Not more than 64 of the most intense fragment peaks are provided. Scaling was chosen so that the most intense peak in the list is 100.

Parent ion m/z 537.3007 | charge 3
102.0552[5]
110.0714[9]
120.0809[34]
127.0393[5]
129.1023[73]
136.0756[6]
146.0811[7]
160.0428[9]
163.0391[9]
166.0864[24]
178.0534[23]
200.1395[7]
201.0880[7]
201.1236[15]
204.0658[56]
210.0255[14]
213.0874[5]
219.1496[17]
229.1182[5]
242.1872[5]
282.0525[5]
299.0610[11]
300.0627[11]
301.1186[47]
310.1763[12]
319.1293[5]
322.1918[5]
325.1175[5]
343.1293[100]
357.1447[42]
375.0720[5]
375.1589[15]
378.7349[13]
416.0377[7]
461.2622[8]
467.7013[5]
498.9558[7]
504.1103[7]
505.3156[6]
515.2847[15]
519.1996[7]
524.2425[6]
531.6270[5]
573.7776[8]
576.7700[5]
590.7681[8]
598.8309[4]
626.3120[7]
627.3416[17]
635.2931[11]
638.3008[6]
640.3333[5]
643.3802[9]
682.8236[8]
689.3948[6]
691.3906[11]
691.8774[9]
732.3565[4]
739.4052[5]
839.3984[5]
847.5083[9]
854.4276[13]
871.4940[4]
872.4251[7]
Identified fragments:
- y5, 515.2847
- y6, 643.3802
- y6(2+), 322.1918
- y7(2+), 378.7349
- y8, 871.4940
- y11(2+), 598.8309
- y12(2+), 627.3416
- y13(2+), 691.3906
- y13(3+), 461.2622
- y14(3+), 498.9558
- b2, 229.1182
- b6, 640.3333
- b7, 739.4052
- b8, 854.4276
- b13(2+), 689.3948
- a2, 201.1236
- precursor-NH3(3+), 531.6270
- immonium E, 102.0552
Leading candidate: DLKGPEVDIKGPKVD
P(correct): 50%
Next best: DLKGPEVDLKGPKVD, 50%
These differ only by I and L, which have the same mass.

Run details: The material is from Homo sapiens. Conditions of this sample: genotype: CPE knockout. Undigested sample; no protease applied. Source instrument: Orbitrap Exploris 480.